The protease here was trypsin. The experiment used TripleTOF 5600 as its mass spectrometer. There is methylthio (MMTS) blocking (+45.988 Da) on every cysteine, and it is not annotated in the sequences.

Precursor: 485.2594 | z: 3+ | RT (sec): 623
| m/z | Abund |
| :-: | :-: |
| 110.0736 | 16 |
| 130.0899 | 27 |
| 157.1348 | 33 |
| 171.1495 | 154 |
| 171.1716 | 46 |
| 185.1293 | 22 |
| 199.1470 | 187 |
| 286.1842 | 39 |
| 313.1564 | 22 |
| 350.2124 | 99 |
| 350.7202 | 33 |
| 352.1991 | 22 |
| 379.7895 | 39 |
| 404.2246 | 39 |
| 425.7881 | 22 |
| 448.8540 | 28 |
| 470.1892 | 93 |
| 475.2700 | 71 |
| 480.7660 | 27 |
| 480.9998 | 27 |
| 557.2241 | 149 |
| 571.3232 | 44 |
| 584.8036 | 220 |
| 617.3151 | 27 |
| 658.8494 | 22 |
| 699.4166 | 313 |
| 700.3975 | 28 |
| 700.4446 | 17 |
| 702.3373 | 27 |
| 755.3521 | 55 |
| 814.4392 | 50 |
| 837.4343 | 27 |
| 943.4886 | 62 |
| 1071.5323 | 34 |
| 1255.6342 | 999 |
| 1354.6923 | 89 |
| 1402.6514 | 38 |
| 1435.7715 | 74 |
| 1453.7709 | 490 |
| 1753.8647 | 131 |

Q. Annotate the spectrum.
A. 699.42 [y6]; 350.21 [y6++]; 814.44 [y7]; 943.49 [y8]; 1071.53 [y9]; 584.80 [y10++]; 1255.63 [y11]; 1354.69 [y12]; 199.15 [b2]; 755.35 [b7]; 171.15 [a2]; 1453.77 [parent]; 470.19 [internal-PQED]

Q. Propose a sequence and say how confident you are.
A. VVSPQEDPGRLEK
Certainty: 99%

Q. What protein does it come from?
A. Nucleosome assembly protein-like protein (Tb09.160.4240, Q38EY2), residues 143 to 155.

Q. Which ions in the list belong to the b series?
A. b2 and b7.